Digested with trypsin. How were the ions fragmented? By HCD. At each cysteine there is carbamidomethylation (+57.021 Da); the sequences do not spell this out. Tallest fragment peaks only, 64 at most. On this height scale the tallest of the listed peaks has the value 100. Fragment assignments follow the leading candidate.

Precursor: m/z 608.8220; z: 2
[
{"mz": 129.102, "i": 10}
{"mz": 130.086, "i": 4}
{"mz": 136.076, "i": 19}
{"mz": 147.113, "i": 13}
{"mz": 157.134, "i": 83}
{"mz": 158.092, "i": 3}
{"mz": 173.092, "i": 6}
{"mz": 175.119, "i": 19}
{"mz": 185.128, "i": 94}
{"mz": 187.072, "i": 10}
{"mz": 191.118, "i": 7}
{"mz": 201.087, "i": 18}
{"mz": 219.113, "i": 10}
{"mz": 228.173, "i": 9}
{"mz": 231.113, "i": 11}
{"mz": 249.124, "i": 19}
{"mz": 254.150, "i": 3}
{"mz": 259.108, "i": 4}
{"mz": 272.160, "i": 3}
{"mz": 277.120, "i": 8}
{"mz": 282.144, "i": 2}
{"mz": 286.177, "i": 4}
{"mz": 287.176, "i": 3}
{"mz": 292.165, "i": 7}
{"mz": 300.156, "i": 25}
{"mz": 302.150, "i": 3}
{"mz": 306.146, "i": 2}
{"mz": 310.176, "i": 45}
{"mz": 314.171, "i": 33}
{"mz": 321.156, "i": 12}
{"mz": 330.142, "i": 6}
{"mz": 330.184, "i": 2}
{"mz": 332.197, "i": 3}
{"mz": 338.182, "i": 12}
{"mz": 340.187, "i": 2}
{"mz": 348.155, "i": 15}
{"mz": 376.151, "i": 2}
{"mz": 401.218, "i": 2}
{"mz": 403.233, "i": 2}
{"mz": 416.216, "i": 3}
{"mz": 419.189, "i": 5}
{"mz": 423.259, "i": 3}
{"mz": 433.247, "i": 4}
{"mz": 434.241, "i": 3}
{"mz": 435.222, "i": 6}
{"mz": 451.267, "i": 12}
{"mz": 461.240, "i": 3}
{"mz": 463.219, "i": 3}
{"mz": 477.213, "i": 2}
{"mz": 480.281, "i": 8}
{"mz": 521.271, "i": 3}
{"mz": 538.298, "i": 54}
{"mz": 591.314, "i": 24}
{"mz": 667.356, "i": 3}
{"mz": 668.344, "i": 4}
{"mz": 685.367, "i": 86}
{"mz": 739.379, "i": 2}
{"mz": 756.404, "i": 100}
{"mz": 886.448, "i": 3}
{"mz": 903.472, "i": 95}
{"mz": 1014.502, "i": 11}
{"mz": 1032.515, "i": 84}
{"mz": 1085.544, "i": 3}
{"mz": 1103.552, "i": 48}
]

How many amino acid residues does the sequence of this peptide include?
The peptide has 10 residues.

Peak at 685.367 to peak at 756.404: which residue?
The interval measures 71.037 and matches alanine (A), residue mass 71.037.

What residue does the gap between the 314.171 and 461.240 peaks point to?
The spacing of 147.069 matches phenylalanine (F), whose residue mass is 147.068.

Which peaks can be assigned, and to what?
| m/z | ion |
|---|---|
| 136.076 | imm(Y) |
| 157.134 | a2 |
| 158.092 | y1-NH3 |
| 173.092 | internal-AE-CO |
| 175.119 | y1 |
| 185.128 | b2 |
| 191.118 | internal-FA-CO |
| 201.087 | internal-AE |
| 219.113 | internal-FA |
| 249.124 | internal-EF-CO |
| 259.108 | internal-EF-H2O |
| 277.120 | internal-EF |
| 286.177 | a3 |
| 306.146 | internal-AFS |
| 314.171 | b3 |
| 321.156 | y2-NH3 |
| 330.142 | internal-AEF-H2O |
| 338.182 | y2 |
| 348.155 | internal-AEF |
| 419.189 | internal-AEFA |
| 433.247 | a4 |
| 434.241 | y3-NH3 |
| 451.267 | y3 |
| 461.240 | b4 |
| 521.271 | y4-NH3 |
| 538.298 | y4 |
| 667.356 | y5-H2O |
| 668.344 | y5-NH3 |
| 685.367 | y5 |
| 739.379 | y6-NH3 |
| 756.404 | y6 |
| 886.448 | y7-NH3 |
| 903.472 | y7 |
| 1014.502 | y8-H2O |
| 1032.515 | y8 |
| 1085.544 | y9-H2O |
| 1103.552 | y9 |

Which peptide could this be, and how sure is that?
LAEFAFSLYR
Estimated probability: 99%
Also possible: none

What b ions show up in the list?
b2, b3 and b4.